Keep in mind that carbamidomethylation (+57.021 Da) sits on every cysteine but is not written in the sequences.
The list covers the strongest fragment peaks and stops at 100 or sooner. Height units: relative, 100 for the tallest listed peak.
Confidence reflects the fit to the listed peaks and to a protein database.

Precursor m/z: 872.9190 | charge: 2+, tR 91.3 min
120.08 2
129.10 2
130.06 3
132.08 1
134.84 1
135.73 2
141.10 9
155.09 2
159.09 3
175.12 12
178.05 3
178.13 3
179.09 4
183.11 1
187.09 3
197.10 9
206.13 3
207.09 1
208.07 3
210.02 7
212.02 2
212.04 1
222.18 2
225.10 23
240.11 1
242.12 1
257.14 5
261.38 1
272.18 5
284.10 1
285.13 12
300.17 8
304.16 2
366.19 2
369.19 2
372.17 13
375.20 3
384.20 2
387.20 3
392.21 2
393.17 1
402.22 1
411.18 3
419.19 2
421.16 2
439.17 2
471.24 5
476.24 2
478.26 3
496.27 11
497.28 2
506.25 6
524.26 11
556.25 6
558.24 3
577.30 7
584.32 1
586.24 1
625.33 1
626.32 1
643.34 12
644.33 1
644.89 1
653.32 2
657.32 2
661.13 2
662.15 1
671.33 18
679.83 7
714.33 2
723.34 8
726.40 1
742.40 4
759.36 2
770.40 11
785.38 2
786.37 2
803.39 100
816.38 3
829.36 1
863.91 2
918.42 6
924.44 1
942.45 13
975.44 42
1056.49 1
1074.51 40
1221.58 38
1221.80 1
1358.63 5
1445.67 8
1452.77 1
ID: LWSHFVGDPETTAER
Confidence: 0.99
Modifications: none
Formula: C78H113N21O25
Mass error: +1.0 ppm
Intensity explained: 82%
Bonds covered: 13 of 14
Precursor neutral mass: 1743.823 Da
Residues the ladder does not order: P9-E10
Explained peaks: y7 at 803.39 | y9 at 975.44 | y10 at 1074.51 | y11 at 1221.58 | internal SH at 225.10 | b5 at 671.33 | internal SHF at 372.17 | b8 at 942.45 | y1 at 175.12 | internal HF at 285.13 | b4 at 524.26 | a4 at 496.27 | b6 at 770.40 | internal SH-CO at 197.10 | y13 at 1445.67 | b2 at 300.17 | y13(2+) at 723.34 | y12(2+) at 679.83 | y5 at 577.30 | b4-H2O at 506.25 | y8 at 918.42 | internal SHFV at 471.24 | internal HF-CO at 257.14 | a2 at 272.18 | y12 at 1358.63 | a6 at 742.40 | y3 at 375.20 | internal WSH at 411.18 | internal WSHF at 558.24 | immonium W at 159.09 | b3 at 387.20 | y14(2+) at 816.38 | internal HFV at 384.20 | b5-H2O at 653.32 | y7-NH3 at 786.37 | y4 at 476.24 | immonium F at 120.08 | y2 at 304.16 | b3-H2O at 369.19 | y13-H2O(2+) at 714.33 | prec-H2O(2+) at 863.91 | y7-H2O at 785.38 | internal FVGD at 419.19 | b8-H2O at 924.44 | y10-H2O at 1056.49 | internal WSH-H2O at 393.17 | internal SH-H2O at 207.09

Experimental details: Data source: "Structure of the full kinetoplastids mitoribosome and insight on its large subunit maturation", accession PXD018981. The study covers Leishmania tarentolae and Trypanosoma cruzi cruzi. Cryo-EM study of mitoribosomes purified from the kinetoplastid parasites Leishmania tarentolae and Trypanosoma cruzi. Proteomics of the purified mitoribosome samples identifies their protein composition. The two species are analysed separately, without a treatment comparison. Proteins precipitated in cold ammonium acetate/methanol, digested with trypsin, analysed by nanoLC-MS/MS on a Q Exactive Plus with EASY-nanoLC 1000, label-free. Proteolysis: trypsin. Fragmentation used: HCD.